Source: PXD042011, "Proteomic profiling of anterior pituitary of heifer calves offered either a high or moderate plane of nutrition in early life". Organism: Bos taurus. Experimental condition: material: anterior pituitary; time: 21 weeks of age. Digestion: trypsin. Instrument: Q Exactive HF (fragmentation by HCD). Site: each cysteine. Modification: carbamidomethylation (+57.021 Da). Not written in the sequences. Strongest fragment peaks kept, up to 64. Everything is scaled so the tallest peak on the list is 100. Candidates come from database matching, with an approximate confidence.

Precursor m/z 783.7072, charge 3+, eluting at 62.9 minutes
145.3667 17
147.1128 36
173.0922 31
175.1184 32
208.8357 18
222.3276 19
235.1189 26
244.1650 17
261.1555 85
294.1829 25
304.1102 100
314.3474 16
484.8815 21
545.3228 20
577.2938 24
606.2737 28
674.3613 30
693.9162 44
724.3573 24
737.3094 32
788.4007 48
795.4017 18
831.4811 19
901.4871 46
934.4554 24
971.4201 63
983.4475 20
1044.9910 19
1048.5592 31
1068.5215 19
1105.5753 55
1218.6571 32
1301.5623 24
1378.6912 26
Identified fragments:
147.11  y1
235.12  int. PH
261.16  y2
545.32  b4
606.27  y5
674.36  b5
737.31  y6
788.40  b6
901.49  b7
971.42  y8
1044.99  b17++
1048.56  b8
1105.58  b9
1218.66  b10
1301.56  y11
1378.69  b11
Putative peptide: RFIQENIFGICPHMTEDNK
Confidence in the match: high, 99%
Mods: only the fixed ones
Calculated monoisotopic mass: 2348.1042 Da
Error: -1.9 ppm
Explained intensity: 55%
Backbone bonds with an ion: 12 of 18
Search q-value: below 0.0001
Protein: Protein disulfide-isomerase A3 (PDIA3, P38657)
Protein positions: 234-252
Species: Bos taurus
Measured neutral mass: 2348.100 Da
Order taken from the database: R1-Q4, P12-H13, T15-D17